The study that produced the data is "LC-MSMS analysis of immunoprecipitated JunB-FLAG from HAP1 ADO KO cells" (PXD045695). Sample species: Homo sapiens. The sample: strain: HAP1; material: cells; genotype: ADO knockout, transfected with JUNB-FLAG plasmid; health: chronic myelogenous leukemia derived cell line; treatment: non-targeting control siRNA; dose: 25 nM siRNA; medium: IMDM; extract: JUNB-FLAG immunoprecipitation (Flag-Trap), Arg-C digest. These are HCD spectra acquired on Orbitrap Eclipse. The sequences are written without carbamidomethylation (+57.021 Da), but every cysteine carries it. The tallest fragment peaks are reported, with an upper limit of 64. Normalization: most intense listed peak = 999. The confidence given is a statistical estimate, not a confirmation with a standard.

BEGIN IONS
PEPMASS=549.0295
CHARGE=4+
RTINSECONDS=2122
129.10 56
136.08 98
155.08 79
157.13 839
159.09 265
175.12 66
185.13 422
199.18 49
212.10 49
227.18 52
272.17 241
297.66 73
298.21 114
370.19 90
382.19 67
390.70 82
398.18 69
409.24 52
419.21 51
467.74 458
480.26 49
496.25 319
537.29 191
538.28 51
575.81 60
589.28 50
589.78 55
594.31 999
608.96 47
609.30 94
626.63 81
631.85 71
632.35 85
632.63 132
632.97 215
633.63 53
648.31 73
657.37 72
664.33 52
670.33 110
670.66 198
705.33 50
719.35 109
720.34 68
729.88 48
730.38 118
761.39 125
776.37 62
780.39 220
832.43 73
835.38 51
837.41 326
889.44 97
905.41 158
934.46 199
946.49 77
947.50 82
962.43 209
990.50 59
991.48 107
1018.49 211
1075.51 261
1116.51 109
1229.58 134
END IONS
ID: ALIAARYGEAGEGPGWGGAHPR (confidence 0.99)
Modified residues: none
Molecular formula: C97H145N31O28
Intensity explained: 68%
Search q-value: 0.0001
Precursor neutral mass: 2192.089 Da
Order not shown by the fragments: A1-L2, A5-A10, G11-E12
Identified fragments:
mz,ion
136.08,Y immonium
155.08,internal GP
157.13,a2
159.09,W immonium
175.12,y1
185.13,b2
199.18,internal LI-CO
212.10,internal GPG
227.18,internal LI
272.17,y2
297.66,y6 2+
298.21,b3
382.19,y7-NH3 2+
390.70,y7 2+
398.18,internal GPGW
409.24,y3
419.21,y8 2+
467.74,y9 2+
480.26,y4
496.25,y10 2+
537.29,y5
589.28,y12 2+
589.78,y12 2+ isotope
594.31,y6
608.96,y18 3+
632.63,y19 3+
632.97,y19 3+ isotope
670.33,y20 3+
670.66,y20 3+ isotope
780.39,y7
837.41,y8
934.46,y9
991.48,y10